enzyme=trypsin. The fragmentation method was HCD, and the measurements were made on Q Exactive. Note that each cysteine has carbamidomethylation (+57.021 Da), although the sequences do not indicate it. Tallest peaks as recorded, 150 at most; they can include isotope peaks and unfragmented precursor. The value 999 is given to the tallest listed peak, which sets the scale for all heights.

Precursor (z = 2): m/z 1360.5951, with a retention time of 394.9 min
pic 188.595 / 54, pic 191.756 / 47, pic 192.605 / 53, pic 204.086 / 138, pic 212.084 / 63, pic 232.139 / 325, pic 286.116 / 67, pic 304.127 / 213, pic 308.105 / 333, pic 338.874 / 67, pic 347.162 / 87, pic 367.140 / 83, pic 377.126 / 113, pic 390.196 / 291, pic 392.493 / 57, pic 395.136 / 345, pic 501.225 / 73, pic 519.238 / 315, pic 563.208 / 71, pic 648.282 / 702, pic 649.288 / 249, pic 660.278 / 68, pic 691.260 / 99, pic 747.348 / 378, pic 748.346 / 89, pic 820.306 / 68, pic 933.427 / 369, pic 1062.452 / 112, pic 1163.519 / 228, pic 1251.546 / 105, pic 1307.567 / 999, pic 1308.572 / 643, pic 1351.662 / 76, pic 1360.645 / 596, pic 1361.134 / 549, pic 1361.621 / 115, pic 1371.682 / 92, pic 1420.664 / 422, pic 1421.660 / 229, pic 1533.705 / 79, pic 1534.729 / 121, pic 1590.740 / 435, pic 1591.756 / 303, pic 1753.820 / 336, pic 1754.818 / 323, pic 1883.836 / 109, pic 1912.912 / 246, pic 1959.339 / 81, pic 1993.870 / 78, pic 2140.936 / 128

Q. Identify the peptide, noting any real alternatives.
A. FCSWGAEEYGLIGSTEWVEENEK
ID confidence: 99%
Runners-up: n/a

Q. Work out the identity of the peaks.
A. 390.196 = y3 | 519.238 = y4 | 648.282 = y5 | 747.348 = y6 | 933.427 = y7 | 1163.519 = y9 | 1307.567 = y11 | 1420.664 = y12 | 1753.820 = y15 | 308.105 = b2 | 395.136 = b3 | 501.225 = y4-H2O | 377.126 = b3-H2O | 563.208 = b4-H2O | 691.260 = b6-H2O | 820.306 = b7-H2O | 367.140 = a3 | 649.288 = y5 iso1 | 748.346 = y6 iso1 | 1308.572 = y11 iso1 | 1421.660 = y12 iso1 | 1754.818 = y15 iso1

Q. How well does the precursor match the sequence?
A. The calculated m/z is 1360.5947, so the error is +0.3 ppm.